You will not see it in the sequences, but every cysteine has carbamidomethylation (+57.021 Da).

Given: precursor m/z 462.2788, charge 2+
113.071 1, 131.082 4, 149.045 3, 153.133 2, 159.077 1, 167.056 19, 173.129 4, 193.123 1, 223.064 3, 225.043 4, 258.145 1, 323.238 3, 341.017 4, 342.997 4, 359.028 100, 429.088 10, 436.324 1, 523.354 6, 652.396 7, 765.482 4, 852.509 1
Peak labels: y1 153.133, y3 323.238, y4 436.324, y5 523.354, y6 652.396, y7 765.482, y8 852.509, b2 159.077, a2 131.082
Top candidate: ASLESLGLK[Label:13C(6)] - 99%
Mods: a heavy SILAC label on K9
Monoisotopic mass: 922.5431 Da
Share of listed intensity explained: 16%
Backbone bonds with an ion: 7 of 8
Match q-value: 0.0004
Organism: Mus musculus
Precursor neutral mass: 922.543 Da
Order taken from the database: G7-L8

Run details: organism=Mus musculus. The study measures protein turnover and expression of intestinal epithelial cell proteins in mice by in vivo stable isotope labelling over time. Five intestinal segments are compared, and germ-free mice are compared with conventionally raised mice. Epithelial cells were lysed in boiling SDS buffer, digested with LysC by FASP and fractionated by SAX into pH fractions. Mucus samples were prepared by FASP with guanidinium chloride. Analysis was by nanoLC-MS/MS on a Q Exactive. Experimental condition: treatment: germ-free. Tandem mass spectra were obtained by HCD.